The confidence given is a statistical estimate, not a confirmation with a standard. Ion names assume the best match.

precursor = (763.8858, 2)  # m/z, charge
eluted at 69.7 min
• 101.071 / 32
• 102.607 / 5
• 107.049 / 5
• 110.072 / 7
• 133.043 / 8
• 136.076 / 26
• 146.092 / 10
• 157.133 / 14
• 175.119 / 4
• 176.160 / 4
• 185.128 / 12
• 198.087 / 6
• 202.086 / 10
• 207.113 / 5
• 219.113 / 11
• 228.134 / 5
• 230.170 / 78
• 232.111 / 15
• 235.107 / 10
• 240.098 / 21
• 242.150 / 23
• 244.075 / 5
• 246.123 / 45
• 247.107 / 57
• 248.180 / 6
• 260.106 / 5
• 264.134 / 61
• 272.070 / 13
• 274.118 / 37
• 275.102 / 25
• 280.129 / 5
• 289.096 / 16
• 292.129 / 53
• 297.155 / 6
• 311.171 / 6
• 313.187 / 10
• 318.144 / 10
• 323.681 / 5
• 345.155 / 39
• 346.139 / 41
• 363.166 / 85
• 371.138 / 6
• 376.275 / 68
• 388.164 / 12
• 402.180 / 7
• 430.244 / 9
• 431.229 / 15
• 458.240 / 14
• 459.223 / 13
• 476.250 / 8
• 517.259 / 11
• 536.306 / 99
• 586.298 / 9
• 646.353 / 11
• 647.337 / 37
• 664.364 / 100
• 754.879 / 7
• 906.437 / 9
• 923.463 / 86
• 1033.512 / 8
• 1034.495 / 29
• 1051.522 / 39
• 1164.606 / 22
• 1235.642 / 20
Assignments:
- 376.28: y1
- 536.31: y2
- 664.36: y3
- 923.46: y5
- 1051.52: y6
- 1164.61: y7
- 1235.64: y8
- 292.13: b2
- 363.17: b3
- 476.25: b4
- 646.35: y3-H2O
- 647.34: y3-NH3
- 906.44: y5-NH3
- 1034.50: y6-NH3
- 274.12: b2-H2O
- 275.10: b2-NH3
- 345.16: b3-H2O
- 346.14: b3-NH3
- 458.24: b4-H2O
- 459.22: b4-NH3
- 586.30: b5-H2O
- 101.07: a1
- 264.13: a2
- 754.88: prec-H2O^2
- 157.13: int(AL-CO)
- 185.13: int(AL)
- 207.11: int(YA-CO)
- 228.13: int(VQ)
- 232.11: int(C(cam)V-CO)
- 235.11: int(YA)
- 242.15: int(LQ)
- 260.11: int(C(cam)V)
- 289.10: int(QC(cam))
- 313.19: int(ALQ)
- 388.16: int(QC(cam)V)
- 402.18: int(LQC(cam))
- 133.04: imm C(cam)
- 136.08: imm Y
- 230.17: whole tag
Call: QYALQC(cam)VQC(cam)K(tmt)
Chance of being right: 0.99
Modifications: carbamidomethylation on C6, carbamidomethylation on C9 and a TMT 6/10/11-plex tag on K10; Elemental formula: C62[13C]4H108N17[15N]O19S2; Theoretical neutral mass: 1525.7584 Da; Bond coverage: 7 of 9

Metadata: Organism of origin: Mus musculus. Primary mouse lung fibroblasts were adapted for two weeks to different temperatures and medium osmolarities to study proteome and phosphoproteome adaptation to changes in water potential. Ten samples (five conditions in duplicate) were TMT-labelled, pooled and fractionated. Recorded for this sample: material: primary lung fibroblasts; tmt channels: control, hypoosmotic, hyperosmotic, low temperature, high temperature (duplicates) mixed in one run. enzyme=trypsin. The mass spectrometer used was Q Exactive, with HCD as the fragmentation method.